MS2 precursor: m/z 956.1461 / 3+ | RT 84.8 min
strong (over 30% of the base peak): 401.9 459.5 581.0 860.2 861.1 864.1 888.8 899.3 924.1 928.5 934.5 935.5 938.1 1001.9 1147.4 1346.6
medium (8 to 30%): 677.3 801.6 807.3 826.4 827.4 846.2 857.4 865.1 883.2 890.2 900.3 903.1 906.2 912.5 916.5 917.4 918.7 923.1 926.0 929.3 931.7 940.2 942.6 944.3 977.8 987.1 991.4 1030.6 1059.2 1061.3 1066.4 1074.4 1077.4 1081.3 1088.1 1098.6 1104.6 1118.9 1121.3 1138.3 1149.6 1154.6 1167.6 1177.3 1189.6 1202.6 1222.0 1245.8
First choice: [TMT6plex]-GQVYAWGLDSDGQLGLLGTEEC[Carbamidomethyl]IR
P(correct): 90%
Other possibilities: none close
Mass error: -0.2 ppm | Matched intensity: 32% | Cleavages seen: 11 of 23
Identified fragments: 677.3 -> b4, 807.3 -> y6, 860.2 -> b14(2+), 864.1 -> y7, 865.1 -> y7 iso1, 888.8 -> b15(2+), 916.5 -> b6-H2O, 917.4 -> b6-NH3, 934.5 -> b6, 938.1 -> y17(2+), 991.4 -> b7, 1001.9 -> b17(2+), 1030.6 -> b18(2+), 1081.3 -> b19(2+), 1104.6 -> b8, 1147.4 -> y10, 1177.3 -> y21(2+), 1346.6 -> b23(2+)

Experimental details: The sample was obtained from Sus scrofa domesticus. Conditions of this sample: material: lung tissue; tmt mix: control and hydrogen sulfide inhalation lung samples; fraction: fraction 4. Digestion protease: trypsin. Acquired on Orbitrap Fusion Lumos with CID. Fragments were measured at unit resolution, so match them within 0.5 m/z.